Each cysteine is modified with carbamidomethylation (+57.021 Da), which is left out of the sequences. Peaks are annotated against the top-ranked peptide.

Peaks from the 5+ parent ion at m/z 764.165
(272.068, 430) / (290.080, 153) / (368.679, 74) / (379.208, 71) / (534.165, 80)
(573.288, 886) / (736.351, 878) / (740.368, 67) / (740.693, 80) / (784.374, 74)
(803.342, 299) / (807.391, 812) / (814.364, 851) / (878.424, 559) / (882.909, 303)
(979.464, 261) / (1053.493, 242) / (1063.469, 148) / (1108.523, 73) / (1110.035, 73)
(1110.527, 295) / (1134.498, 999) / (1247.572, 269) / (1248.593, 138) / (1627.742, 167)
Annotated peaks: 379.208 [y3 +FGR]; 573.288 [y5 +GH]; 736.351 [y6 +Y]; 368.679 [y6++]; 807.391 [y7 +A]; 878.424 [y8 +A]; 979.464 [y9 +T]; 1108.523 [y10 +E]; 1627.742 [y14]; 814.364 [y14++]; 1053.493 [y18++]; 1110.035 [y19++ +L]; 290.080 [b2 +EC]; 272.068 [b2-H2O]; 534.165 [b4-H2O]; 803.342 [b6-H2O]; 1063.469 [b8-H2O]; 1134.498 [b9-H2O]
Proposed sequence: ECFDLRPYAITTMLDLLHPMYQETAAYGHFGR - highly likely, 90%
PTMs: only the fixed ones
Elemental formula: C172H254N44O49S3
Calculated monoisotopic mass: 3815.7898 Da
Intensity explained: 85%
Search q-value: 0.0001
Observed mass: 3815.789 Da

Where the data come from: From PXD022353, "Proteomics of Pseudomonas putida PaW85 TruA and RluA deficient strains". Sample origin: Pseudomonas putida KT2440. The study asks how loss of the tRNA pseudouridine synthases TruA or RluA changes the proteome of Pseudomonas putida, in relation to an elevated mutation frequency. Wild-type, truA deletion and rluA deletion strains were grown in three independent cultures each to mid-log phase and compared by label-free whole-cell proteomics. Sample details: strain: PaW85 (KT2440 isogenic); material: whole cells; genotype: truA deletion; medium: M9 glucose + casamino acids; time: mid-log phase. Enzyme: trypsin. MS instrument: LTQ Orbitrap XL.